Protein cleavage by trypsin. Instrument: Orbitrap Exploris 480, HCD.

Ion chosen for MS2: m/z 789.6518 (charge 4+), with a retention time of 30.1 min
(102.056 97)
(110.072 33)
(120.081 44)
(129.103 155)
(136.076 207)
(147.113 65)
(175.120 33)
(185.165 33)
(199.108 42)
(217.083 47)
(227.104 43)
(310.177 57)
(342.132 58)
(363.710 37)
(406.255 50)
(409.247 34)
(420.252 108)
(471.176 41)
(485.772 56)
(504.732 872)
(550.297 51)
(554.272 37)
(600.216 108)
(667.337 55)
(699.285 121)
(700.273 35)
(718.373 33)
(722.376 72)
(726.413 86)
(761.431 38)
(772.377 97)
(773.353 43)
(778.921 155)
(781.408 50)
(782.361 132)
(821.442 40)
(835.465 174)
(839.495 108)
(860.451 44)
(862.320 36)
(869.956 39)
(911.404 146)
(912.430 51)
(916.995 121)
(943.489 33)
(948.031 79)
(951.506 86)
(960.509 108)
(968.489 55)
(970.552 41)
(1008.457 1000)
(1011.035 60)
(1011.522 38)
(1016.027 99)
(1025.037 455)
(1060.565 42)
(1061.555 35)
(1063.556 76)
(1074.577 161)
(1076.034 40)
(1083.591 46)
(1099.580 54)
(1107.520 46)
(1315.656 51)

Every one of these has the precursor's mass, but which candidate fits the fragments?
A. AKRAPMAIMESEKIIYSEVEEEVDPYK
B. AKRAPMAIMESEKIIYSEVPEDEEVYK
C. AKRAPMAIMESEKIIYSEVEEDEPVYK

The answer is B. b and y ions matched: 22 for A, 25 for B and 23 for C.

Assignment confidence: almost certain, 99%
Identified fragments:
mz,ion
102.056,immonium E
129.103,y1-H2O
136.076,immonium Y
147.113,y1
199.108,int(PE-CO)
217.083,int(ES)
227.104,int(PE)
310.177,y2
342.132,int(PED)
363.710,b7^2+
409.247,y3
420.252,b8^2+
471.176,int(PEDE)
485.772,b9^2+
504.732,y8^2+
550.297,b10^2+
554.272,y9^2+
600.216,int(PEDEE)
667.337,y5
699.285,int(PEDEEV)
722.376,b13^2+
726.413,b7
778.921,b14^2+
782.361,y6
835.465,b15^2+
839.495,b8
911.404,y7
916.995,b16^2+
951.506,b17-H2O^2+
960.509,b17^2+
1008.457,y8
1016.027,b18-H2O^2+
1025.037,b18^2+
1074.577,b19^2+
1099.580,b10
1107.520,y9
1315.656,b12